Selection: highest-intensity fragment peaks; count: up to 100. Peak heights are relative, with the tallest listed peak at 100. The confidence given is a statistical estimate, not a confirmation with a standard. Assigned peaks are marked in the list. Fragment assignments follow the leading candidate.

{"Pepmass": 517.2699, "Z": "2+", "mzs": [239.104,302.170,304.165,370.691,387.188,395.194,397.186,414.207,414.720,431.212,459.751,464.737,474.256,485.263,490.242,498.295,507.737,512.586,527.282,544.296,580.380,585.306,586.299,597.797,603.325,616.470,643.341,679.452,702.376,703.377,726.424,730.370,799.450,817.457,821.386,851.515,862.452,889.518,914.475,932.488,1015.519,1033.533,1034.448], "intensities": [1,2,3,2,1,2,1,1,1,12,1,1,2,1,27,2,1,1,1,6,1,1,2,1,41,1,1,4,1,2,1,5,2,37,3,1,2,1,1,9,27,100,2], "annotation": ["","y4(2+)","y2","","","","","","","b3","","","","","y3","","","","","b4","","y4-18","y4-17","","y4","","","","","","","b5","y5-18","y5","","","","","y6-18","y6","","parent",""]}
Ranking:
1) TDK(hib)LWER: 90%
Molecular formula: C46H72N12O15 | Monoisotopic mass: 1032.5240 Da | Mass error: +1.2 ppm | Matched intensity: 78% | Cleavages seen: 5 of 6 | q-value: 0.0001 | Species: Mus musculus | Neutral mass: 1032.525 Da

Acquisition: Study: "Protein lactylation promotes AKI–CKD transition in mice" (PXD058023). The analysed material came from Mus musculus. The sample: material: kidney. Digested with trypsin. The peptides were measured on timsTOF Pro. Note that fragments of known charge are reported as if singly charged.